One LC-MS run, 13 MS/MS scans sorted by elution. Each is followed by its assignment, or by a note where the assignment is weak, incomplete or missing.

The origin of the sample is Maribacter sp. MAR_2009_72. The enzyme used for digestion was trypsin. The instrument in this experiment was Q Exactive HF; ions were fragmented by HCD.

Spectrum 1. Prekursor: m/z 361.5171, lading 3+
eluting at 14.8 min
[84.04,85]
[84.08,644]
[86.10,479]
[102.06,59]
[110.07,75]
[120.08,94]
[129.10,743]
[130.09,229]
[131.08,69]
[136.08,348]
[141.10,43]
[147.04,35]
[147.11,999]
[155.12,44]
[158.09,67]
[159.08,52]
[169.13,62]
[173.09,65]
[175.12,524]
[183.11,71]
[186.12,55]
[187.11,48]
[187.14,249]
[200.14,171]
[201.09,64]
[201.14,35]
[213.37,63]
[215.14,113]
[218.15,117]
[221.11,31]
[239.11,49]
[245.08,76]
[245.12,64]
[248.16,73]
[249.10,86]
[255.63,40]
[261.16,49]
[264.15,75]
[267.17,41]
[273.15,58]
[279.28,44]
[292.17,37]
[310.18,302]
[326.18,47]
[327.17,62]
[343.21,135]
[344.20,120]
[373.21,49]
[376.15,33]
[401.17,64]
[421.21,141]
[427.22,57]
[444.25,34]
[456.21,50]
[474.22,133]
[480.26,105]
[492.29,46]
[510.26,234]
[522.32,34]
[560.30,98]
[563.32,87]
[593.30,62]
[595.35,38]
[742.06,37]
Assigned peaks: 147.11 is y1, 310.18 is y2, 510.26 is y4, 255.63 is y4++, 173.09 is b3++, 474.22 is b4, 129.10 is y1-H2O, 130.09 is y1-NH3, 292.17 is y2-H2O, 421.21 is y3-H2O, 327.17 is b3-H2O, 456.21 is b4-H2O, 84.04 is E-H2O immonium, 84.08 is K-NH3 immonium, 102.06 is E immonium, 136.08 is Y immonium
Candidate: TKDEVAEYK (90%)
Precursor error: +0.3 ppm
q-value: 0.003

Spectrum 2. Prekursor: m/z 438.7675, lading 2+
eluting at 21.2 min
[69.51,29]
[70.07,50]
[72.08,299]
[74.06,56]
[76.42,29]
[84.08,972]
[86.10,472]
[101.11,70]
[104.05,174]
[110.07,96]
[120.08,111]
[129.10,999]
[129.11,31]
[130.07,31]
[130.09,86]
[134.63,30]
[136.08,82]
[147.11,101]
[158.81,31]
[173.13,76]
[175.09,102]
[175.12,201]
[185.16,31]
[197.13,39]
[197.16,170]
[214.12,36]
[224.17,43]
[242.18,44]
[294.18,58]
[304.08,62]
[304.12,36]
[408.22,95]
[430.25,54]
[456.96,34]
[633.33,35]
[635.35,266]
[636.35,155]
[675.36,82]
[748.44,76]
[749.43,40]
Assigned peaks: 147.11 is y1, 294.18 is y2, 408.22 is y3, 635.35 is y6, 748.44 is y7, 242.18 is b2, 129.10 is y1-H2O, 130.09 is y1-NH3, 224.17 is b2-H2O, 101.11 is a1, 430.25 is precursor-NH3++, 72.08 is V immonium, 84.08 is K-NH3 immonium, 86.10 is L/I immonium, 120.08 is F immonium
Candidate: KIGAVNFK (85%); or none of these (15%)
Precursor error: -2.8 ppm
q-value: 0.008

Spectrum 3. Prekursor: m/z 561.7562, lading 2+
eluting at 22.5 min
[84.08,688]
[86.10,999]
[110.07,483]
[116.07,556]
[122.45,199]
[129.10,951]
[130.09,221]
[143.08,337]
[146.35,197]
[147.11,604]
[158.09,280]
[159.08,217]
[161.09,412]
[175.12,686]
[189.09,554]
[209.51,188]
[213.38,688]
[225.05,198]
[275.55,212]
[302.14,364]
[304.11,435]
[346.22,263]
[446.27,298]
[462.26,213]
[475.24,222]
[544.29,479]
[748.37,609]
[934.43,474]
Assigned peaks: 147.11 is y1, 748.37 is y6, 934.43 is y8, 189.09 is b2, 129.10 is y1-H2O, 130.09 is y1-NH3, 544.29 is y4-H2O, 161.09 is a2, 84.08 is K-NH3 immonium
Candidate: STDAGETWQK (85%); or none of these (15%)
Precursor error: -1.0 ppm
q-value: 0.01

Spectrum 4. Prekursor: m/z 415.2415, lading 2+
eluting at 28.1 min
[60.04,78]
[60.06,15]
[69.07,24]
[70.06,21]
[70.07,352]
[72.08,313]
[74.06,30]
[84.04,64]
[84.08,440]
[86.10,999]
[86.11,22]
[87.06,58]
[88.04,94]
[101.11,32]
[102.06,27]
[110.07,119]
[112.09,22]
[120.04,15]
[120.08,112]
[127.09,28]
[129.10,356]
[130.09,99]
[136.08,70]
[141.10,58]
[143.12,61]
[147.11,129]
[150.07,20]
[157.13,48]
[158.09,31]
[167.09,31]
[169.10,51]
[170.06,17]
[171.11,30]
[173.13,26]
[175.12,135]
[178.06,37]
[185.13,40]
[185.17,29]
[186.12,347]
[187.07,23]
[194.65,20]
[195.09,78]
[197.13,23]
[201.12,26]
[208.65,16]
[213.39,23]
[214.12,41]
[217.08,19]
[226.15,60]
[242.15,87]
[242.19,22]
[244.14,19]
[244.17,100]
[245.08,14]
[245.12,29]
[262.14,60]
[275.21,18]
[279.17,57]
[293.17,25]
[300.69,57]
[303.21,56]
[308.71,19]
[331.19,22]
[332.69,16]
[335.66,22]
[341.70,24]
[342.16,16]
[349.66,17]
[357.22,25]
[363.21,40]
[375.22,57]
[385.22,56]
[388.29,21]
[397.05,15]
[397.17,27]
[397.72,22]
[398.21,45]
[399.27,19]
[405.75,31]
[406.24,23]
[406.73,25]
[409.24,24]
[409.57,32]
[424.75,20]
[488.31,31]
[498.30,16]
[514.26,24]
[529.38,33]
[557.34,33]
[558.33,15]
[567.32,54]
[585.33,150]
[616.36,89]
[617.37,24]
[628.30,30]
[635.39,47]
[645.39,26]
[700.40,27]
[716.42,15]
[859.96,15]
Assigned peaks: 147.11 is y1, 262.14 is y2, 375.22 is y3, 616.36 is y6, 214.12 is b2, 129.10 is y1-H2O, 130.09 is y1-NH3, 87.06 is a1, 186.12 is a2, 406.73 is precursor-NH3++, 242.15 is internal GAI, 72.08 is V immonium, 84.08 is K-NH3 immonium, 86.10 is L/I immonium, 88.04 is D immonium, 101.11 is K immonium
Candidate: NVGAIIDK (60%); or none of these (40%)

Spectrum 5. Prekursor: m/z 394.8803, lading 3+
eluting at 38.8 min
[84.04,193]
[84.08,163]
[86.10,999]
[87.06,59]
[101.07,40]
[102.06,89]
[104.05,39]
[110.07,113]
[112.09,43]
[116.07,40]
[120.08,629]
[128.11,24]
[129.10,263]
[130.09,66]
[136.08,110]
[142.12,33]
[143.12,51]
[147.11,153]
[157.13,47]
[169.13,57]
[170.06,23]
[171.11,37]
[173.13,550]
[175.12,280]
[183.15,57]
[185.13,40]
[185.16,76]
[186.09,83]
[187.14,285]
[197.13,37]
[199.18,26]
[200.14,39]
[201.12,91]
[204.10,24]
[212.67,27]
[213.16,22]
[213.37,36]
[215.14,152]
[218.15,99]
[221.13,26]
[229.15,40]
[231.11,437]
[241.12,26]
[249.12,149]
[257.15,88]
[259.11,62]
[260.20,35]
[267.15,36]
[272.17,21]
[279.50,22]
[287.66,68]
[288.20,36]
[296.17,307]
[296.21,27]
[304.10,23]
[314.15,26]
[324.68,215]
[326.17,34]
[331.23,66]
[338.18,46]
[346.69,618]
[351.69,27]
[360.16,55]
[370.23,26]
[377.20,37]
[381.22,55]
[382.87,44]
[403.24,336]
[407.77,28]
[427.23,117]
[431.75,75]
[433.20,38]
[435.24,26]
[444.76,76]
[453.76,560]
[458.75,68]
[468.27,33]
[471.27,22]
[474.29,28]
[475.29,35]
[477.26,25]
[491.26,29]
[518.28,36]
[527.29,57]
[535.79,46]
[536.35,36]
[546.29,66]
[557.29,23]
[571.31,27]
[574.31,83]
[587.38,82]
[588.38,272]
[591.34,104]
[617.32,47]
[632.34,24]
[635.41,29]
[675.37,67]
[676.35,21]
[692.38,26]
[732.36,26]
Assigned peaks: 175.12 is y1, 591.34 is y4, 296.17 is y4++, 692.38 is y5, 346.69 is y5++, 403.24 is y6++, 453.76 is y7++, 527.29 is y8++, 477.26 is y3-NH3, 574.31 is y4-NH3, 287.66 is y4-NH3++, 338.18 is y5-NH3++, 444.76 is y7-H2O++, 259.11 is b2-H2O, 360.16 is b3-H2O, 102.06 is a1, 249.12 is a2, 187.14 is internal TL-CO, 197.13 is internal TL-H2O, 215.14 is internal TL, 84.04 is E-H2O immonium, 86.10 is L/I immonium, 112.09 is R-NH3 immonium, 120.08 is F immonium, 136.08 is Y immonium
Candidate: EFTLTPYRR (95%)
Precursor error: -0.2 ppm
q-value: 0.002

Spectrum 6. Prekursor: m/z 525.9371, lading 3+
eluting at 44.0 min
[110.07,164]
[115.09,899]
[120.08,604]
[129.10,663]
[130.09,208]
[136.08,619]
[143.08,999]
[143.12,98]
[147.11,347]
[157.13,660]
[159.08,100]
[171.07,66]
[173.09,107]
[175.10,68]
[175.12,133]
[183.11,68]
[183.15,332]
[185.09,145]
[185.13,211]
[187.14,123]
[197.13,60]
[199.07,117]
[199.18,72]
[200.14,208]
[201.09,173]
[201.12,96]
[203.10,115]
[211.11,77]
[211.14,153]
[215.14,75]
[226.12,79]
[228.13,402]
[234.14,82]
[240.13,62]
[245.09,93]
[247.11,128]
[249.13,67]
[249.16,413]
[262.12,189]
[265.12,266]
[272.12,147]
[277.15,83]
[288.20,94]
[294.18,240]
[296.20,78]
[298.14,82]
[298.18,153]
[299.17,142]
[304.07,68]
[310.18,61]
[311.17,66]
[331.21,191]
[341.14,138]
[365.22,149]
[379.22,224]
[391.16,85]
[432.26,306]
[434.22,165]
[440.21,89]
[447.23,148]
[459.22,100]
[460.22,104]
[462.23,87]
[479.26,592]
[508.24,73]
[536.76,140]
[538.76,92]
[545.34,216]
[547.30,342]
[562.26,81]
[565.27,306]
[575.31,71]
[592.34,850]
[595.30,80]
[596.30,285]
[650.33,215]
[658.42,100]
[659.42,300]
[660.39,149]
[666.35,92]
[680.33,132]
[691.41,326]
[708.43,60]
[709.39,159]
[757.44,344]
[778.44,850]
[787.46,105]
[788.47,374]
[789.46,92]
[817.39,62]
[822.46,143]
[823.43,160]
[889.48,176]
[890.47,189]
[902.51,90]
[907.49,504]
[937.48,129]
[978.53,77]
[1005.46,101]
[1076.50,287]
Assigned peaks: 175.12 is y1, 331.21 is y3, 680.33 is y6, 817.39 is y7, 536.76 is y10++, 565.27 is y11++, 650.33 is y13++, 277.15 is b2, 249.16 is a2, 110.07 is H immonium, 120.08 is F immonium, 136.08 is Y immonium
Candidate: YIGIGPSAHSFDGVR (80%); or none of these (20%)

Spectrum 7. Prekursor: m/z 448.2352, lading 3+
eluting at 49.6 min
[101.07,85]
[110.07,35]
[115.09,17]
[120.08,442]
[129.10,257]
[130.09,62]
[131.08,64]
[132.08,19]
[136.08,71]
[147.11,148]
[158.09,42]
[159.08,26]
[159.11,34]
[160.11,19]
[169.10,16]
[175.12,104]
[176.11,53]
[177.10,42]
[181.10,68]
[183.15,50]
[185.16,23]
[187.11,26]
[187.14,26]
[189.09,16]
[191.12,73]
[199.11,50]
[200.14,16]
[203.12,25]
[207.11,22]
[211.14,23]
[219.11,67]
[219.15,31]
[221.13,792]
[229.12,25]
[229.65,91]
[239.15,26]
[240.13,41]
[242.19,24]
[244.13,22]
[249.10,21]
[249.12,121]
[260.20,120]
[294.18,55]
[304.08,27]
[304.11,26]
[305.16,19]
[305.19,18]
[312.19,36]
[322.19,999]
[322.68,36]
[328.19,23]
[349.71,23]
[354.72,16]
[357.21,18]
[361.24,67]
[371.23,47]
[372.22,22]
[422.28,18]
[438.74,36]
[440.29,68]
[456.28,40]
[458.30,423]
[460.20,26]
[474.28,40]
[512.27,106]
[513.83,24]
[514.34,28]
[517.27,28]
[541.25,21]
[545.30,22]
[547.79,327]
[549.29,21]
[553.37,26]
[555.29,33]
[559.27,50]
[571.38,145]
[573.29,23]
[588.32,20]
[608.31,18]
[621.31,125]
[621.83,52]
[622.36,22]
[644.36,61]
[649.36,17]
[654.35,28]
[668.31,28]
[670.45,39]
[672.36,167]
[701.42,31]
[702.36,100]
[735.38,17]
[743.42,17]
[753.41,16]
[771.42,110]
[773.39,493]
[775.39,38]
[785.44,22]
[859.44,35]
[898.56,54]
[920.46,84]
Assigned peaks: 175.12 is y1, 322.19 is y2, 219.11 is y3++, 438.74 is y7++, 512.27 is y8++, 547.79 is y9++, 249.12 is b2, 158.09 is y1-NH3, 859.44 is y7-NH3, 221.13 is a2, 474.28 is internal AFVR, 120.08 is F immonium
Candidate: TFAFVRPSDFR (90%)
Precursor error: +0.6 ppm
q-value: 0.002
Probable co-eluting peptide: VSEKDLVLPTLK (3+), giving 147.11 is y1, 187.11 is b2, 260.20 is y2, 361.24 is y3, 458.30 is y4, 559.27 is b5, 571.38 is y5, 670.45 is y6, 672.36 is b6, 771.42 is b7, 898.56 is y8

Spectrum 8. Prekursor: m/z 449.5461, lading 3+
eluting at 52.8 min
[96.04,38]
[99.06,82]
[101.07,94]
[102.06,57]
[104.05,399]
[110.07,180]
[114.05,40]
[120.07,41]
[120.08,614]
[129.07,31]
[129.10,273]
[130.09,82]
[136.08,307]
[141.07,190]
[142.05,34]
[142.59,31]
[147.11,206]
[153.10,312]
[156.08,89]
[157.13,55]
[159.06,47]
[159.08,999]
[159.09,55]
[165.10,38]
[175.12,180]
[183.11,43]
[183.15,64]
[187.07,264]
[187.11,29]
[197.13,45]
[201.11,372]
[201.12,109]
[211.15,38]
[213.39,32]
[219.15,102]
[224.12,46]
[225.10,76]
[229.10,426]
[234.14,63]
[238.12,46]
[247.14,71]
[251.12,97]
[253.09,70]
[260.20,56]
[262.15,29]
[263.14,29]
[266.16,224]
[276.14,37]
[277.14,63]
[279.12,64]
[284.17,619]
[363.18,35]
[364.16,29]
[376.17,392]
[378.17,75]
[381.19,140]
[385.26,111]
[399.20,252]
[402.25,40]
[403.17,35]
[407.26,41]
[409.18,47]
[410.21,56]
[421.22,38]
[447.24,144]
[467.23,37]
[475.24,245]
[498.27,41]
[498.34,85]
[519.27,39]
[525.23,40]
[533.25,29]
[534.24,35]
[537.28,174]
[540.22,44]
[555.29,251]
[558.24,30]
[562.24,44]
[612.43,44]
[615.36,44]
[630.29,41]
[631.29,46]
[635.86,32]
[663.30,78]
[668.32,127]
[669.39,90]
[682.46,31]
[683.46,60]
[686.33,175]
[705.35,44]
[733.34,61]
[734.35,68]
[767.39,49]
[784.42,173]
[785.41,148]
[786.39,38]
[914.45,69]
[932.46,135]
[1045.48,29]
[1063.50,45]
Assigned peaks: no assignments
Candidate: no confident match

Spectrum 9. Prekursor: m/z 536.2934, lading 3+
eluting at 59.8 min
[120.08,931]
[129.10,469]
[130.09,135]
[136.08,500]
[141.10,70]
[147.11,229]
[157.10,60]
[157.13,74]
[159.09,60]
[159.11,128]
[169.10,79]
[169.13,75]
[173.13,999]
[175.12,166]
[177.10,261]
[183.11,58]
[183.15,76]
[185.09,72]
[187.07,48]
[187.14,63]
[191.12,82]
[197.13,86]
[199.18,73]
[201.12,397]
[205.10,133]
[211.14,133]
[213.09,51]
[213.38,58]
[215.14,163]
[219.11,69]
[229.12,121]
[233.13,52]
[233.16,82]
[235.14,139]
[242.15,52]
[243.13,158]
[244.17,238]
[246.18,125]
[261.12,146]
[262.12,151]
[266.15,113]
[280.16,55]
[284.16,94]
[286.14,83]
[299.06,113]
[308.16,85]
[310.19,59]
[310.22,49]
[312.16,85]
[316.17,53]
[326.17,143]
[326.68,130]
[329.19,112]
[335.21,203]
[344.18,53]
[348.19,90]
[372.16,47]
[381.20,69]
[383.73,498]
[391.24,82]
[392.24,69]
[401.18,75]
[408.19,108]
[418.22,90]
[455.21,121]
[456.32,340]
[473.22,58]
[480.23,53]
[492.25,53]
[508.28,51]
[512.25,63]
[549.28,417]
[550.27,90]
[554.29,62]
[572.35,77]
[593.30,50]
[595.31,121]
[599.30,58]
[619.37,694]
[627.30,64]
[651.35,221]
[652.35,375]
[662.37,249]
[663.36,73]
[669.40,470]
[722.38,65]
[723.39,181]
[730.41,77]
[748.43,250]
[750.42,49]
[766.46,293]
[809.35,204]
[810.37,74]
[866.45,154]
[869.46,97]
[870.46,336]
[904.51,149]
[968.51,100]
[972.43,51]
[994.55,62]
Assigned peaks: 175.12 is y1, 572.35 is y5, 669.40 is y6, 335.21 is y6++, 766.46 is y7, 383.73 is y7++, 994.55 is y9, 243.13 is b2, 730.41 is y14-H2O++, 508.28 is b5-H2O, 595.31 is b6-H2O, 215.14 is a2
Candidate: ELSPVSPMPPGLLNR (90%)
Precursor error: +2.2 ppm
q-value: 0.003

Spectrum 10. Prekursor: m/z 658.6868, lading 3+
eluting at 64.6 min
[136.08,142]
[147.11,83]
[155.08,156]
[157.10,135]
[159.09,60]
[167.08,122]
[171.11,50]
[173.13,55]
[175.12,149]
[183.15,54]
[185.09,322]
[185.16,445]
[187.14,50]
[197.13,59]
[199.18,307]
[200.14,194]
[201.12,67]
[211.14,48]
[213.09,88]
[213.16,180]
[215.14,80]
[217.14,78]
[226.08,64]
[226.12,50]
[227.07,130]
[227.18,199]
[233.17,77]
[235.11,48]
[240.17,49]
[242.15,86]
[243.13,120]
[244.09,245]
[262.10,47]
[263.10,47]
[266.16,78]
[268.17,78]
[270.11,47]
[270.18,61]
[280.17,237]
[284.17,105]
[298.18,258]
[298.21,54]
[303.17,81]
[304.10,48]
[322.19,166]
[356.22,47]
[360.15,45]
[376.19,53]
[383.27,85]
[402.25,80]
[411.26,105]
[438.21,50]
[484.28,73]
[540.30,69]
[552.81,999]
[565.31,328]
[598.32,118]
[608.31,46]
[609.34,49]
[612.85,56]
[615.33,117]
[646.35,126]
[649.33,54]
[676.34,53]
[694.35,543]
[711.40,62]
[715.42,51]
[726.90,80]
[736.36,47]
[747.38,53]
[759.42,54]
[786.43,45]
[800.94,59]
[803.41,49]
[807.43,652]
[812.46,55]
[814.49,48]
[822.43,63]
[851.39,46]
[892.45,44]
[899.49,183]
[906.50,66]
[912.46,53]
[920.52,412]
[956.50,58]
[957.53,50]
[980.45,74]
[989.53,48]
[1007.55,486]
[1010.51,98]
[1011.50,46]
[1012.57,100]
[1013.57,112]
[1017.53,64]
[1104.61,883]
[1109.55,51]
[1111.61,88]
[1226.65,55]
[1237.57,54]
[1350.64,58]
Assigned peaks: 262.10 is y2, 227.18 is b2, 298.21 is b3, 1111.61 is b10, 612.85 is b11++, 726.90 is b13++, 244.09 is y2-H2O, 199.18 is a2
Candidate: IIAKPESDKELIDFLEN (75%); or none of these (25%)

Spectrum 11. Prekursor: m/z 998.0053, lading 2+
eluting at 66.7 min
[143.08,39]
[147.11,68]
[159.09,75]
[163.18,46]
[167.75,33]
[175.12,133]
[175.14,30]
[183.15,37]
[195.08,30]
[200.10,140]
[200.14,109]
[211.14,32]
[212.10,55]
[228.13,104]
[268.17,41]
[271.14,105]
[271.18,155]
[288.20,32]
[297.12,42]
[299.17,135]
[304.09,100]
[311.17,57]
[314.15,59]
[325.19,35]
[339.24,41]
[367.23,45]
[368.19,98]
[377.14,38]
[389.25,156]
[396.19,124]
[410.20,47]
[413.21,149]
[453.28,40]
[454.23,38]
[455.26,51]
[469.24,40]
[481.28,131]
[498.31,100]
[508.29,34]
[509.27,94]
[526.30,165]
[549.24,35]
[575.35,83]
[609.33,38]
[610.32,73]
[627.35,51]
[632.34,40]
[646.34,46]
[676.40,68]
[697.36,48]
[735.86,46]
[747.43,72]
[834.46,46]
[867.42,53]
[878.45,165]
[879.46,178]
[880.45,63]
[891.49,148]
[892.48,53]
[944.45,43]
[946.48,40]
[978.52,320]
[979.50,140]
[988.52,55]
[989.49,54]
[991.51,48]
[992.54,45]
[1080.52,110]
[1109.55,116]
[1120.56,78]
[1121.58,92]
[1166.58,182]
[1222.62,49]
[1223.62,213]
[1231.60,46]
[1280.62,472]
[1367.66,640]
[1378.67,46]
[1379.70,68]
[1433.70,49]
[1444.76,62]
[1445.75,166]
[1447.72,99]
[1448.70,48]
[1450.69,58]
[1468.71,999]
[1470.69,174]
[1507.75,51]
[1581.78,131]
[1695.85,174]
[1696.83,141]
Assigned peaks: no assignments
Candidate: no reliable match

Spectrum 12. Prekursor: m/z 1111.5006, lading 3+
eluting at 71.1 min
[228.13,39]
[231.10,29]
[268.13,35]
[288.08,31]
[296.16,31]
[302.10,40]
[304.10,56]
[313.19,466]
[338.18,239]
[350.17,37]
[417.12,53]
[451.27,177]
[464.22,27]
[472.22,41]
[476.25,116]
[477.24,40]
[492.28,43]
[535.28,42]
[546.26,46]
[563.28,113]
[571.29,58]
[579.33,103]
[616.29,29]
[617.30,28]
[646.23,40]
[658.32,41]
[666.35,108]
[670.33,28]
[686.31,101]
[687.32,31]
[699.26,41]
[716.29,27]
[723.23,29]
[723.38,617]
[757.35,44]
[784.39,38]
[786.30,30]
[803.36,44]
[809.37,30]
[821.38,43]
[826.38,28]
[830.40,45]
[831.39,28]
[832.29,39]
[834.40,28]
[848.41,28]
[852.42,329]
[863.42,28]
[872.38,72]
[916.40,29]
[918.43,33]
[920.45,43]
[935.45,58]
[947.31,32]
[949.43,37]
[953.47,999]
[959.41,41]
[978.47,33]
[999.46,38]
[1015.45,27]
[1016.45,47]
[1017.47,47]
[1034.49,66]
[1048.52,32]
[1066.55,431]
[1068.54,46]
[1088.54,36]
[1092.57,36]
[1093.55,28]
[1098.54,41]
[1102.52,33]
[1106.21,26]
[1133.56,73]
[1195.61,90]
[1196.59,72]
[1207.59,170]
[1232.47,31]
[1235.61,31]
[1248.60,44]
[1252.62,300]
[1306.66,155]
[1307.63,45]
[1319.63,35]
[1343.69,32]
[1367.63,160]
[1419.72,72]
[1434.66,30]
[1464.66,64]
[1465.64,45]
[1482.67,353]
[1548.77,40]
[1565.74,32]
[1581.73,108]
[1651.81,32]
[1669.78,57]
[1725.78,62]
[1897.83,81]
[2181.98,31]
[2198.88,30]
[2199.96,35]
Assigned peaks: no assignments
Candidate: not identified

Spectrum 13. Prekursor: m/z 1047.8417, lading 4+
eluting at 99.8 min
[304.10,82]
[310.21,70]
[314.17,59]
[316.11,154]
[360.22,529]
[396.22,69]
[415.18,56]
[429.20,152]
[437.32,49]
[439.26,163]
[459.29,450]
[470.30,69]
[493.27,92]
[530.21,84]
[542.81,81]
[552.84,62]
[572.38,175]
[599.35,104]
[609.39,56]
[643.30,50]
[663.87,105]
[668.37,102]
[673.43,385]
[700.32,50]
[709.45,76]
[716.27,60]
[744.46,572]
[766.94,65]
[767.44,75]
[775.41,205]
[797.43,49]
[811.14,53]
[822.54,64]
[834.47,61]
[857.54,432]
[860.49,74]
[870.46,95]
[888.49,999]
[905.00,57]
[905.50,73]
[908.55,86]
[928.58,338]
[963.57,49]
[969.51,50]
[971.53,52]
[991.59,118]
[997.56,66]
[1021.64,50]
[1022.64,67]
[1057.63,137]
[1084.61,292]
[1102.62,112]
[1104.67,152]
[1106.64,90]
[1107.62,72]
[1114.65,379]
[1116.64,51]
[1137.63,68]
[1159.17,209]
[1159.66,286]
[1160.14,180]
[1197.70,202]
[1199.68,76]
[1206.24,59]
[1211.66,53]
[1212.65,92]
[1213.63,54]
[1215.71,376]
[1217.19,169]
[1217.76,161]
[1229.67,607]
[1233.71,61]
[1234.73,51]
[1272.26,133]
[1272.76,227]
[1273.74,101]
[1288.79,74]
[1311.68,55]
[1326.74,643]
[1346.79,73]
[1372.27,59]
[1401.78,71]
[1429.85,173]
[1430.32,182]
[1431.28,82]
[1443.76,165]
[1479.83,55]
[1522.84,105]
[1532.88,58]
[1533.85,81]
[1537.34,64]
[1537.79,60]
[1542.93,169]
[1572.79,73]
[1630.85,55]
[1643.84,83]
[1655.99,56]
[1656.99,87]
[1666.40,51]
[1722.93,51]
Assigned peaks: no assignments
Candidate: no confident match